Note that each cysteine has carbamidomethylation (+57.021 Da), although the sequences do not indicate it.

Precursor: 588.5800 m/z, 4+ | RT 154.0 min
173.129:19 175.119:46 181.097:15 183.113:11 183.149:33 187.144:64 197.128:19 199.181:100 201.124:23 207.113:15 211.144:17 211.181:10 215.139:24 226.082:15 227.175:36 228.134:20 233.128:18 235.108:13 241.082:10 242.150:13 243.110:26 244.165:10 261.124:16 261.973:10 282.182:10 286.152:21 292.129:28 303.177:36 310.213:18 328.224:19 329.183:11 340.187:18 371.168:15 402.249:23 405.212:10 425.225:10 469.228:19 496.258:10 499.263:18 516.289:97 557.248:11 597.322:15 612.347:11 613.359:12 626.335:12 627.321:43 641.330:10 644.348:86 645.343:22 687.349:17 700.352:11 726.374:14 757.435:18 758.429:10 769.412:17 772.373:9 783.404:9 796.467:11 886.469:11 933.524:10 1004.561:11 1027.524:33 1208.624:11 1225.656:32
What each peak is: y1 = 175.119, y2 = 303.177, y3 = 402.249, y4 = 516.289, y5 = 644.348, y6 = 757.435, y7 = 886.469, y10 = 1225.656, b2 = 227.175, b3 = 328.224, y2-NH3 = 286.152, y4-NH3 = 499.263, y5-NH3 = 627.321, y10-NH3 = 1208.624, b3-H2O = 310.213, a2 = 199.181, int. PI-CO = 183.149, int. IT-CO = 187.144, int. IT-H2O = 197.128, int. PI = 211.144, int. IT = 215.139, int. IN = 228.134, int. LQ = 242.150, int. NQ = 243.110, int. TIN = 329.183, int. PIE = 340.187, int. NQQ = 371.168, int. PIEE = 469.228, int. NQQW = 557.248
Proposed sequence: LITINQQWKPIEELQNVQR at M+1 (0.85)
Modified residues: none; Formula: C105H172N30O31; Matched intensity: 65%; Bond coverage: 10 of 18; Protein match: Normal mucosa of esophagus-specific gene 1 protein (NMES1, Q9C002); Precursor neutral mass: 2350.291 Da (M+1 peak); Stretches of unproven order: I4-K9, P10-E12

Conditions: The biological source of the sample is Homo sapiens. Conditions of this sample: material: colon mucosa biopsy (sigmoid); clinical group: healthy control; method: nanoLC C18, Q Exactive Plus, positive DDA, label-free. The digesting enzyme was trypsin. Fragmentation mode: HCD.